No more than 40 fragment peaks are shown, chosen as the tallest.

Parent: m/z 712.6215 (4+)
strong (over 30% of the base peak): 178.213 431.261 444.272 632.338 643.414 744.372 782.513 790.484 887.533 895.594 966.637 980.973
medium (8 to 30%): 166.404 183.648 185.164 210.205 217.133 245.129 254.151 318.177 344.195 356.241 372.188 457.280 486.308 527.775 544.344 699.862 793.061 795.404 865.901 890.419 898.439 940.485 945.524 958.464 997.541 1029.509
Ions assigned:
int. FP-CO	217.13
int. FP	245.13
y3	318.18
a2	344.20
b2	372.19
y4	431.26
y8^2	444.27
int. PFVI	457.28
y5	544.34
b4	632.34
y6	643.41
y7	790.48
b5	795.40
y8	887.53
b14-H2O^2	898.44
b6	958.46
b15^2	980.97
b7	1029.51
Ranking:
1) K(+114.04)EFIYYADVKEPESFPFVILGNK (prob. 99%)
Elemental formula: C136H199N29O38
Error: +1.3 ppm
Backbone bonds with an ion: 11 of 22
From protein: Ras-related protein Rab-9A (RAB9A, P51151)
Measured neutral mass: 2846.457 Da
Order not shown by the fragments: K1-E2, F3-I4, D8-F15, G21-K23

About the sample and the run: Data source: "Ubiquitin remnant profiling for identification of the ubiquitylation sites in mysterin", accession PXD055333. Species of origin: Homo sapiens. Recorded for this sample: strain: HEK293T; material: cells; genotype: mysterin RZ finger mutant (H4509A) overexpression; extract: K-ε-GG ubiquitin remnant peptide enrichment. The protein sample was treated with trypsin for digestion. Instrument used: Orbitrap Fusion Lumos. Fragmentation used: HCD.